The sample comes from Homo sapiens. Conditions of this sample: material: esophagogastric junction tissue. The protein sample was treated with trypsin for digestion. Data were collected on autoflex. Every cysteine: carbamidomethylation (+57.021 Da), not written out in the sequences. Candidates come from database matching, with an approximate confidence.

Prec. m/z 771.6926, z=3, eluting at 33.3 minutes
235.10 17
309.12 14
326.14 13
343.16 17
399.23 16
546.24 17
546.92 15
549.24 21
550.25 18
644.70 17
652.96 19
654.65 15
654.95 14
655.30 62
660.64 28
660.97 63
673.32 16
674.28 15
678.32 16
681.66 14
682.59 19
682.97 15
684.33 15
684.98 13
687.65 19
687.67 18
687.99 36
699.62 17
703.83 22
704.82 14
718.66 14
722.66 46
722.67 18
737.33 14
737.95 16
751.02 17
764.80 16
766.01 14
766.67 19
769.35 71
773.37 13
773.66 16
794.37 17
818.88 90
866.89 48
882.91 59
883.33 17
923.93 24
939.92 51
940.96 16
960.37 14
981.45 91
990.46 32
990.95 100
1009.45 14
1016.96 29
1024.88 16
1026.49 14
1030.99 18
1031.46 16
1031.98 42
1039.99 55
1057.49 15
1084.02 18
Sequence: VHAIQCDVRDPDMVQNTVSE (confidence 0.85)
Chemical formula: C94H153N29O35S2
Precursor mass error: +1.5 ppm
Cleavages seen: 7 of 19
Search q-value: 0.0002
Taxon: Homo sapiens
Peptide ends: one end was not made by the enzyme
Order taken from the database: V1-D12, S19-E20
Fragment assignments:
mz,ion
549.24,y5
703.83,b12 2+
766.01,parent-NH3 3+
769.35,b13 2+
794.37,y14-NH3 2+
818.88,b14 2+
882.91,b15 2+
939.92,b16 2+
981.45,b17-H2O 2+
990.46,b17 2+
1030.99,b18-H2O 2+
1031.46,b18-NH3 2+
1039.99,b18 2+